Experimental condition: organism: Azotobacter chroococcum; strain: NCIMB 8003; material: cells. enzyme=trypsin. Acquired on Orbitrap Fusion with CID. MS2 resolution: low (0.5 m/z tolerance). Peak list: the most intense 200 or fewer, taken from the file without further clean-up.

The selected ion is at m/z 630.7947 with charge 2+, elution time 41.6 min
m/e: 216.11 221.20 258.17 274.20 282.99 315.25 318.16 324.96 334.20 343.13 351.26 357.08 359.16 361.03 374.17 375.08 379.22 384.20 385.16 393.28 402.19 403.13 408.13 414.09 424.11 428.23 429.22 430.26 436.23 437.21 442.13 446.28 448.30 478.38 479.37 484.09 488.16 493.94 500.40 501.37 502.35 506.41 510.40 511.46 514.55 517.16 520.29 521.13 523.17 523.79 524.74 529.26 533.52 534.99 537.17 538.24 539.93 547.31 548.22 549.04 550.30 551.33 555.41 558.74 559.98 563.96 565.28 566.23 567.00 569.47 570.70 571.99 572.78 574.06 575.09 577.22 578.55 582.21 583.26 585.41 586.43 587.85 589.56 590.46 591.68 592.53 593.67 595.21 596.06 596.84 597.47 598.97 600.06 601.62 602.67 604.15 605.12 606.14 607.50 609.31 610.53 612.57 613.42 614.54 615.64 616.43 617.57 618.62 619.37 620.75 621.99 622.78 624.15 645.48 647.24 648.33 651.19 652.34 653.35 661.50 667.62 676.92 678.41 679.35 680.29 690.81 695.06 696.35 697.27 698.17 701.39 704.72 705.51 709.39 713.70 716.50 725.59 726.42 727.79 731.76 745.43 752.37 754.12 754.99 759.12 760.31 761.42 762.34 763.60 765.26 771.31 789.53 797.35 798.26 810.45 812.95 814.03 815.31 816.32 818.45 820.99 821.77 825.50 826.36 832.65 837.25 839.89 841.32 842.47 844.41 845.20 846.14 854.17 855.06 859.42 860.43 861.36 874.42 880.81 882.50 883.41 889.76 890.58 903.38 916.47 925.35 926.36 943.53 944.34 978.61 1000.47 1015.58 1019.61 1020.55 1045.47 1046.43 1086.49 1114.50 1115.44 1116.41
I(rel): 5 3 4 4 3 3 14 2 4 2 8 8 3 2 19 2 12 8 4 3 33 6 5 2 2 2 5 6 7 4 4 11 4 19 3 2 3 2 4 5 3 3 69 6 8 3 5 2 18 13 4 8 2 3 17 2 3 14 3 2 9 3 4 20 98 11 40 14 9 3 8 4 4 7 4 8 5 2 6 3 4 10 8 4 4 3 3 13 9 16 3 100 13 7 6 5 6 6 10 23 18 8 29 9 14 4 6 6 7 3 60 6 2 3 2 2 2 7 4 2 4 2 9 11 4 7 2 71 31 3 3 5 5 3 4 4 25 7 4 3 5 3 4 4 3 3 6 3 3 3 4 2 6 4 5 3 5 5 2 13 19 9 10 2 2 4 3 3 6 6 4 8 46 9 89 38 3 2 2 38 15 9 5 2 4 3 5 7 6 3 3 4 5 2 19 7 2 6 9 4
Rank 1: SGAWYSYQGNK 0.99
Calculated monoisotopic mass: 1259.5571 Da
Precursor error: +14.1 ppm
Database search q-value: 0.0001
Peak assignments: 216.11: b3 | 318.16: y3 | 374.17: a4 | 384.20: b4-H2O | 402.19: b4 | 403.13: b4 iso1 | 446.28: y4 | 547.31: b5-H2O | 548.22: b5-H2O iso1 | 558.74: y9++ | 565.28: b5 | 566.23: b5 iso1 | 609.31: y5 | 621.99: precursor-H2O++ | 652.34: b6 | 679.35: y6-NH3 | 680.29: y6-NH3 iso1 | 696.35: y6 | 697.27: y6 iso1 | 797.35: b7-H2O | 815.31: b7 | 816.32: b7 iso1 | 859.42: y7 | 860.43: y7 iso1 | 926.36: b8-NH3 | 1000.47: b9 | 1045.47: y8 | 1046.43: y8 iso1 | 1114.50: b10